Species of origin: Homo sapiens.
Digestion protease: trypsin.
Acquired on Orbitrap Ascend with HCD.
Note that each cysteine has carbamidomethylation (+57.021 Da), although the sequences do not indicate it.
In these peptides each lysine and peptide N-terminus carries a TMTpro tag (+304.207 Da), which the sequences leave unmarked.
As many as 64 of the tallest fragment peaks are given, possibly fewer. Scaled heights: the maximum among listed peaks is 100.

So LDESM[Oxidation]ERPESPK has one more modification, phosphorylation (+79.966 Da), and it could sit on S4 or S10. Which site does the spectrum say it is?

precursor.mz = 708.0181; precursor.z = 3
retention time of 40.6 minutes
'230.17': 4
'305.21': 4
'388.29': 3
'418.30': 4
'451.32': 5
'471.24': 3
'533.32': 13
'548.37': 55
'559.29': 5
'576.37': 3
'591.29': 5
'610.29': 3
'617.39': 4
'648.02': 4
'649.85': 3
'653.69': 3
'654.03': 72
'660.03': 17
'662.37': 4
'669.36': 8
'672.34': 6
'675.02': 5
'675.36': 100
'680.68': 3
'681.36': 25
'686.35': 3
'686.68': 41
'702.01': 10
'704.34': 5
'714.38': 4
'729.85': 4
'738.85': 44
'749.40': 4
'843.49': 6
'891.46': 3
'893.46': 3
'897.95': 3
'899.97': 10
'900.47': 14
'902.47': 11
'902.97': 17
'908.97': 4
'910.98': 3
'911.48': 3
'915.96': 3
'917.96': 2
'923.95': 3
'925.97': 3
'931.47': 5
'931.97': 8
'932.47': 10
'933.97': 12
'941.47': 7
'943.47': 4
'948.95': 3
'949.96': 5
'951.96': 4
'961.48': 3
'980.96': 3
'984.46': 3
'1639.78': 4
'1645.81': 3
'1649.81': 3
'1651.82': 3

Site = S10; peptide = LDESM[Oxidation]ERPES[Phospho]PK. The signal assigned to b7(2+) at 591.29, b9(2+) at 704.34 and y5 at 941.47 is compatible with S10 and not with S4.

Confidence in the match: confident
What each peak is:
- 675.36: parent-H3PO4(3+)
- 548.37: y2
- 738.85: b10-H3PO4(2+)
- 686.68: parent-CH4SO(3+)
- 533.32: b2
- 702.01: parent-H2O(3+)
- 941.47: y5
- 843.49: y5-H3PO4
- 451.32: y1
- 591.29: b7(2+)
- 704.34: b9(2+)
- 418.30: b1
- 662.37: b3
- 305.21: whole tag
- 617.39: y3-H3PO4
- 749.40: b4
- 961.48: b6-CH4SO
- 471.24: y5(2+)